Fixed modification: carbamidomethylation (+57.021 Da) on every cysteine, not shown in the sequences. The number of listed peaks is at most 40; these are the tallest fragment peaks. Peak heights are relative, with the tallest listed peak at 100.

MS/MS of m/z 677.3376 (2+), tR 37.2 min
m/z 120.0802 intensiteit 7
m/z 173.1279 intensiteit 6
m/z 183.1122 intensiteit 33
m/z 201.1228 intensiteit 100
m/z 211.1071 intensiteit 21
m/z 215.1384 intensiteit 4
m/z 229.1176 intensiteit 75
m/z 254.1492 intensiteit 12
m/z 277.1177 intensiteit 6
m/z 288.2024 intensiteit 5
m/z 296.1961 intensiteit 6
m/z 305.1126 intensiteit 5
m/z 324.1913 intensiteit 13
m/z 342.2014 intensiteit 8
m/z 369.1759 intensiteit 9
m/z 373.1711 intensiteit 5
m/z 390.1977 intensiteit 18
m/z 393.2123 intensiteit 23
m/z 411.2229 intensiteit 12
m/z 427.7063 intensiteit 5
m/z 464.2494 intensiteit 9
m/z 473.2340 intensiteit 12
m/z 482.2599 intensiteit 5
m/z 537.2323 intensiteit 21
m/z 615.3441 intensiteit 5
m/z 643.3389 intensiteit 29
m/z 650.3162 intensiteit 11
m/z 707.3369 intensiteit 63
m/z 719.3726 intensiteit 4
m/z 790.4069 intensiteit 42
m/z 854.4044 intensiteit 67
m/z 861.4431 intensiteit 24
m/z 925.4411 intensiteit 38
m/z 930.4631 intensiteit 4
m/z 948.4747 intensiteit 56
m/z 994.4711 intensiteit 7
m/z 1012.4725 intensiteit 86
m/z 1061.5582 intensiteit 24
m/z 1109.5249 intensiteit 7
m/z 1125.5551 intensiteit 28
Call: EVISAFGLM[+15.9949]NEK
Confidence in the match: near certain
PTMs: oxidation on M9
Formula: C59H96N14O20S
Explained intensity: 85%
Cleavages seen: 8 of 11
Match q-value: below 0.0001
Source protein: GldM (gldM, A5FIT0)
Organism: Flavobacterium johnsoniae
Annotation:
m/z 120.0802: immonium F
m/z 201.1228: a2
m/z 211.1071: b2-H2O
m/z 229.1176: b2
m/z 324.1913: b3-H2O
m/z 342.2014: b3
m/z 373.1711: y3-NH3
m/z 390.1977: y3
m/z 411.2229: b4-H2O
m/z 427.7063: y7 2+
m/z 473.2340: y4-CH4SO
m/z 482.2599: b5-H2O
m/z 537.2323: y4
m/z 643.3389: y6-CH4SO
m/z 650.3162: y5
m/z 707.3369: y6
m/z 790.4069: y7-CH4SO
m/z 854.4044: y7
m/z 861.4431: y8-CH4SO
m/z 925.4411: y8
m/z 948.4747: y9-CH4SO
m/z 994.4711: y9-H2O
m/z 1012.4725: y9
m/z 1061.5582: y10-CH4SO
m/z 1125.5551: y10

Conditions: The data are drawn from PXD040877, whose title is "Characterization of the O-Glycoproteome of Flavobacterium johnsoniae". Species: Flavobacterium johnsoniae UW101. Sample details: strain: UW101; extract: SDS-PAGE gel bands, trypsin digest. Protease for the digest: trypsin. Instrument | Orbitrap Fusion Lumos.